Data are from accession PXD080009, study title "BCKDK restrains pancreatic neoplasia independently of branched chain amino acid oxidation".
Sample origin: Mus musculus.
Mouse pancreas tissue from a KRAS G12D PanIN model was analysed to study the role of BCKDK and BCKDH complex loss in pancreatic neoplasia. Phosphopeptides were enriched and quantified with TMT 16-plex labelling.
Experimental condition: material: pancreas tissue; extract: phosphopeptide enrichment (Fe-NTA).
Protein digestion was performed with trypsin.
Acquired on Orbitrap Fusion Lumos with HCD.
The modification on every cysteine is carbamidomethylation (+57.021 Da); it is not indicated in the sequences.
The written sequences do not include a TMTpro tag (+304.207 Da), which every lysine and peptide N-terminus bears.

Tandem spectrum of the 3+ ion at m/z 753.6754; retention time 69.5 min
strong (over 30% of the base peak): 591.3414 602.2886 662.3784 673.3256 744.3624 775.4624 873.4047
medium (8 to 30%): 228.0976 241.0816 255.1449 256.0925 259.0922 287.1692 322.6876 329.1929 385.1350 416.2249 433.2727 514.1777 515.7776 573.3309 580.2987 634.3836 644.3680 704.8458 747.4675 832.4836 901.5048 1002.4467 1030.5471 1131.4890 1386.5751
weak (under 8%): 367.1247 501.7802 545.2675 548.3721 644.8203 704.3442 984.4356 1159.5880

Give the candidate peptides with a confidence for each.
QGTAIGS[+79.9663]EEEEAAGESGPR (prob. 0.99)

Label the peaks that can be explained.
- y3, 329.19
- y4, 416.22
- y5, 545.27
- y6, 602.29
- y7, 673.33
- y8, 744.36
- y9, 873.40
- y10, 1002.45
- y11, 1131.49
- b1, 433.27
- b3, 591.34
- b4, 662.38
- b5, 775.46
- b6, 832.48
- y2-NH3, 255.14
- y10-H2O, 984.44
- y14-H3PO4, 1386.58
- b3-H2O, 573.33
- b4-H2O, 644.37
- b7-H3PO4, 901.50
- b8-H3PO4, 1030.55
- b9-H3PO4, 1159.59
- a4, 634.38
- a5, 747.47
- internal EE-H2O, 241.08
- internal EE, 259.09

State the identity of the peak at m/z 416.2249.
mz=416.2249; ion=y4; description=the last 4 residues (SGPR), charge 1+

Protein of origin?
G patch domain-containing protein 4 (Gpatch4, Q3TFK5), residues 252 to 270.